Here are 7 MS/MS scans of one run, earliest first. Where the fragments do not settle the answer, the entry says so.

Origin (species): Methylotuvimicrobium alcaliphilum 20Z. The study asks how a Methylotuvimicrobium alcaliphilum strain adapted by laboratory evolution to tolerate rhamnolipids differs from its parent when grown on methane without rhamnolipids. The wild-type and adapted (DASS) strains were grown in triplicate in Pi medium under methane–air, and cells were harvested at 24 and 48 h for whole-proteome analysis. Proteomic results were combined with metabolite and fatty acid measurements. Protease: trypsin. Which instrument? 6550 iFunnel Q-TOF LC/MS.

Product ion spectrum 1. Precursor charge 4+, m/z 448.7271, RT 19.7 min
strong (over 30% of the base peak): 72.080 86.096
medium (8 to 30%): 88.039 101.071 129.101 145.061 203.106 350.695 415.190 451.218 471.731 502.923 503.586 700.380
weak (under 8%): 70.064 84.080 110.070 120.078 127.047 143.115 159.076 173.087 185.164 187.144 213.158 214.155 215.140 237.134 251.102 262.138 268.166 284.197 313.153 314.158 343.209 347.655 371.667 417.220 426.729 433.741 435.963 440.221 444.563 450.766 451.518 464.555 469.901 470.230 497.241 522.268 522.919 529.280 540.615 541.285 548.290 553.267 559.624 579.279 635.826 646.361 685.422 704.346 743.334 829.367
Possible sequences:
1. DGLVHISQISDEHVDK [99%]
Precursor error: -0.3 ppm
Explained intensity: 58%
Neutral mass: 1790.879 Da
Fragment annotation: imm. L/I (86.096) | imm. V (72.080) | a1 (88.039) | y13³⁺ (502.923) | y8²⁺ (471.731) | y7²⁺ (415.190) | a2 (145.061) | imm. Q (101.071) | y1-H2O (129.101) | LV-CO internal (185.164) | y5²⁺ (314.158) | y15³⁺ (559.624) | y12²⁺ (704.346) | y14³⁺ (540.615) | y6²⁺ (371.667) | y11²⁺ (635.826) | y7 (829.367) | y10²⁺ (579.279) | VH internal (237.134) | imm. H (110.070) | LV internal (213.158) | imm. K-NH3 (84.080) | y12³⁺ (469.901) | y2 (262.138) | b5 (522.268)

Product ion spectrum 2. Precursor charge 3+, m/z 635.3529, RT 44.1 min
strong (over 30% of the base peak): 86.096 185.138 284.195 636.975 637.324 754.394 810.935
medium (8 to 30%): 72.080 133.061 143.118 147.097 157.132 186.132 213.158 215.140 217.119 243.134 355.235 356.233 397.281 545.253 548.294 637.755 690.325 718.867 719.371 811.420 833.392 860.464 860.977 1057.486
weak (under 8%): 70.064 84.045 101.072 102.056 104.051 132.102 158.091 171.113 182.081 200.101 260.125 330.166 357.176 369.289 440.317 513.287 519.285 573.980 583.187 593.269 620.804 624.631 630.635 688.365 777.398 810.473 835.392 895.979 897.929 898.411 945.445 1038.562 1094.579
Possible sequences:
1. IAVLAGDGIGPEITHEALK [90%]
Precursor error: -2.4 ppm
Explained intensity: 40%
Neutral mass: 1903.037 Da
Fragment annotation: imm. L/I (86.096) | b3 (284.195) | y15²⁺ (754.394) | y16²⁺ (810.935) | y14²⁺ M+1 (719.371) | AVLA internal (355.235) | y17²⁺ (860.464) | a2 (157.132) | y14²⁺ (718.867) | b4 (397.281) | imm. V (72.080) | y17³⁺ (573.980) | imm. E (102.056) | y9²⁺ (519.285) | imm. P (70.064) | y18²⁺ (895.979) | b9 (810.473) | imm. E-H2O (84.045) | y10 (1094.579) | LAGD internal (357.176)

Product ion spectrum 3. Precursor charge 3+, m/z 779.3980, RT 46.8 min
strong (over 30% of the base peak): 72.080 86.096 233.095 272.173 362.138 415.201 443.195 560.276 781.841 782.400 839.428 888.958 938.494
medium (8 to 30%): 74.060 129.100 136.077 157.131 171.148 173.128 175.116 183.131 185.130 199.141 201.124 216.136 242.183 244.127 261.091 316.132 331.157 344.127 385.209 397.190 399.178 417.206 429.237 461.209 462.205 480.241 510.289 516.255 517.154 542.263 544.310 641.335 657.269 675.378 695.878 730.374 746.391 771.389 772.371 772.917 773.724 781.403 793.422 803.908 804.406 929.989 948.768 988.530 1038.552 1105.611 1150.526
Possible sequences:
1. EMTVVVADTGDLQAIETYKPR [99%]
Precursor error: -0.3 ppm
Explained intensity: 67%
Neutral mass: 2335.172 Da
Fragment annotation: y17²⁺ (938.494) | y15²⁺ (839.428) | a2 (233.095) | y16²⁺ (888.958) | imm. V (72.080) | y2 (272.173) | b4-H2O (443.195) | imm. L/I (86.096) | b5 (560.276) | b3 (362.138) | imm. T (74.060) | b3-H2O (344.127) | TV-CO internal (173.128) | y14²⁺ M+1 (804.406) | y19²⁺ (1038.552) | y13²⁺ (746.391) | b5-H2O (542.263) | TV internal (201.124) | b2 (261.091) | y1 (175.116) | b4 (461.209) | y6 (793.422) | y14²⁺ (803.908) | y12²⁺ (695.878) | y17-NH3²⁺ (929.989) | imm. Y (136.077) | b7 (730.374) | b6-H2O (641.335) | y9 (1105.611) | VVAD internal (385.209) | parent-NH3³⁺ (773.724) | AI internal (185.130)

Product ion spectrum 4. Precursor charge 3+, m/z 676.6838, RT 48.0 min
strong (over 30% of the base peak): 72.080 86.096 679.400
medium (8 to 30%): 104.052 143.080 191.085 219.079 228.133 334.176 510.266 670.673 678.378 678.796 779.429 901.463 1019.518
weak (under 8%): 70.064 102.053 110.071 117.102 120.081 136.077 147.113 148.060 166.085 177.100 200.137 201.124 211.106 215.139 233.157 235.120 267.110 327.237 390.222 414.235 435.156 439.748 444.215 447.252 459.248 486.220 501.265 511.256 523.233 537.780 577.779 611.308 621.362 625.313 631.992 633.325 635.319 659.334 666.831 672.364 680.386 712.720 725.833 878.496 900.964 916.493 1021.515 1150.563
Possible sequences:
1. VQVEHPVTEMVTGFDIVK [90%]
Precursor error: -5.0 ppm
Explained intensity: 59%
Neutral mass: 2027.030 Da
Fragment annotation: imm. V (72.080) | imm. L/I (86.096) | y6 (678.378) | y7 (779.429) | b2 (228.133) | imm. M (104.052) | b9 (1019.518) | b9²⁺ (510.266) | parent-H2O³⁺ (670.673) | y1 (147.113) | y8²⁺ (439.748) | b2-NH3 (211.106) | y8 (878.496) | b9-H2O²⁺ (501.265) | imm. F (120.081) | y11-H2O²⁺ (611.308) | y5 (621.362) | a2 (200.137) | imm. P (70.064) | imm. H (110.071) | y16²⁺ (900.964) | b10 (1150.563) | VT internal (201.124) | HP internal (235.120) | b11²⁺ (625.313) | b12-H2O²⁺ (666.831) | EH internal (267.110) | y7²⁺ (390.222)

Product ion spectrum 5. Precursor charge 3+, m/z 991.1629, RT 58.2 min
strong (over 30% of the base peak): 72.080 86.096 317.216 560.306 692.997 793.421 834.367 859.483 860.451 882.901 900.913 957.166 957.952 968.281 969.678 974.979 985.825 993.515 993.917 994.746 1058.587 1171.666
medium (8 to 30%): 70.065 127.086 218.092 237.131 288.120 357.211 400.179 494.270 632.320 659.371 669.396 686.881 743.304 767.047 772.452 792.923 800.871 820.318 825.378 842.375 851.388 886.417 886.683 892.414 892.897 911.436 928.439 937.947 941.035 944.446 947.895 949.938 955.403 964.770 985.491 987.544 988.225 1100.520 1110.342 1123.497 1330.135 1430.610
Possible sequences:
1. EVASHTSDVAGDGTTTATVLAQSIVNEGLK [90%]
Precursor error: -3.8 ppm
Explained intensity: 32%
Neutral mass: 2970.467 Da
Fragment annotation: parent-NH3³⁺ M+1 (985.825) | y5 (560.306) | y3 (317.216) | y11 (1171.666) | y10 (1058.587) | y8 (859.483) | imm. L/I (86.096) | imm. V (72.080) | b19²⁺ (900.913) | y6 (659.371) | parent-NH3³⁺ (985.491) | b18-H2O²⁺ (842.375) | y9 (987.544) | b17²⁺ (800.871) | b18²⁺ (851.388) | y7 (772.452) | y9²⁺ (494.270) | VNEG internal (400.179) | b23²⁺ (1100.520)

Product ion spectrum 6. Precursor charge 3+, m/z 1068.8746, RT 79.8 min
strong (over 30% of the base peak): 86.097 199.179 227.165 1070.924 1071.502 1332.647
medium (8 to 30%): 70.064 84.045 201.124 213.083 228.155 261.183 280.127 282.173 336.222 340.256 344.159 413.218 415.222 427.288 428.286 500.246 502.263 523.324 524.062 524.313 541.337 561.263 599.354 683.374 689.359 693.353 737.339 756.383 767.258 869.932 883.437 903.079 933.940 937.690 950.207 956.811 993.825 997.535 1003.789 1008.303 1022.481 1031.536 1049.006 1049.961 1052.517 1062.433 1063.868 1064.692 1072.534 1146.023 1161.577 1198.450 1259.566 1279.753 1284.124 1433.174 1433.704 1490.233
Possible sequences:
1. LLLSNPDMLLLDEPTNHLDAESVAWLER [60%]
Neutral mass: 3203.602 Da
Fragment annotation: imm. L/I (86.097) | y23²⁺ (1332.647) | a2 (199.179) | imm. P (70.064) | b5 (541.337) | b4 (427.288) | b3 (340.256) | b9 (997.535) | y16²⁺ (933.940) | y25²⁺ (1433.174) | y22²⁺ (1284.124) | b5-NH3 (524.313) | AWLE internal (500.246) | b5-H2O (523.324) | PDMLLL internal (683.374) | imm. E-H2O (84.045)

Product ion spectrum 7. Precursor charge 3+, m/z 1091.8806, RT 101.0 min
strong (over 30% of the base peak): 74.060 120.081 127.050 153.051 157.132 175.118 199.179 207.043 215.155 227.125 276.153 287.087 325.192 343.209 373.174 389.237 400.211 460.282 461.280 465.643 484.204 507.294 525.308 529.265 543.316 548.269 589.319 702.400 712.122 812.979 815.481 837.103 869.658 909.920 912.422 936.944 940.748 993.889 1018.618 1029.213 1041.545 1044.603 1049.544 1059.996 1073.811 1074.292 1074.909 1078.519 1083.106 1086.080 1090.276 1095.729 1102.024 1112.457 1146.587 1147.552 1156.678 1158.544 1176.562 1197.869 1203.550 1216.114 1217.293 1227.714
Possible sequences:
1. GLATTVGDEGGFAPNLSSNEEAIEVILEAIEK [90%]
Precursor error: -3.1 ppm
Explained intensity: 31%
Neutral mass: 3272.620 Da
Fragment annotation: y4 (460.282) | b13 (1176.562) | imm. F (120.081) | y5 (589.319) | y3 (389.237) | y19²⁺ (1049.544) | b13-H2O (1158.544) | y2 (276.153) | b6-H2O (525.308) | b6 (543.316) | b4-H2O (325.192) | y6 (702.400) | y7 (815.481) | y11 (1227.714) | y1²⁺ (74.060) | y10 (1156.678)